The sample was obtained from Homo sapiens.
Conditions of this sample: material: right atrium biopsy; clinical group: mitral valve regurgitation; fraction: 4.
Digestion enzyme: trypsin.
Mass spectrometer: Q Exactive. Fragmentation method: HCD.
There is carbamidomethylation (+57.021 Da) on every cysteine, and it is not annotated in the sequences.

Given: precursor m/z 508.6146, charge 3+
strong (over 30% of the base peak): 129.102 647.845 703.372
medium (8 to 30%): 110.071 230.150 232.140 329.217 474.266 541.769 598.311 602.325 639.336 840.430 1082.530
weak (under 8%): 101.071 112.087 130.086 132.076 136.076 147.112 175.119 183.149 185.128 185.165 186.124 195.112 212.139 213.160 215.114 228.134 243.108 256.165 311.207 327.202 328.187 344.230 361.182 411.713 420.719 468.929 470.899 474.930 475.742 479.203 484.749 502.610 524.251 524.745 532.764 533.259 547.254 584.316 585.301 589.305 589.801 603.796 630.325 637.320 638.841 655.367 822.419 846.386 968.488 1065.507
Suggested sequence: TKVLNQHTQLEGR
Est. probability: 99%
Other contenders: none
Formula: C64H110N22O21
Theoretical neutral mass: 1522.8216 Da
Mass error: +0.3 ppm
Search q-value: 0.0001
From protein: Microtubule-actin cross-linking factor 1, isoforms 1/2/3/4/5 (MACF1, Q9UPN3)
Protein's organism: Homo sapiens
Precursor neutral mass: 1522.822 Da
Residues whose order the peaks leave open: none
Annotation: 101.071 immonium Q | 110.071 immonium H | 112.087 immonium R-NH3 | 175.119 y1 | 185.165 int. VL-CO | 212.139 b2-H2O | 213.160 int. VL | 215.114 y2-NH3 | 228.134 int. LN | 230.150 b2 | 232.140 y2 | 243.108 int. NQ | 311.207 b3-H2O | 327.202 int. VLN | 329.217 b3 | 361.182 y3 | 411.713 y7-H2O++ | 420.719 y7++ | 474.266 y4 | 474.930 y12+++ | 475.742 y8-H2O++ | 484.749 y8++ | 502.610 precursor-H2O+++ | 532.764 y9-H2O++ | 533.259 y9-NH3++ | 541.769 y9++ | 584.316 y5-H2O | 585.301 y5-NH3 | 589.305 y10-H2O++ | 589.801 y10-NH3++ | 598.311 y10++ | 602.325 y5 | 638.841 y11-H2O++ | 639.336 y11-NH3++ | 647.845 y11++ | 703.372 y6 | 822.419 y7-H2O | 840.430 y7 | 968.488 y8 | 1065.507 y9-NH3 | 1082.530 y9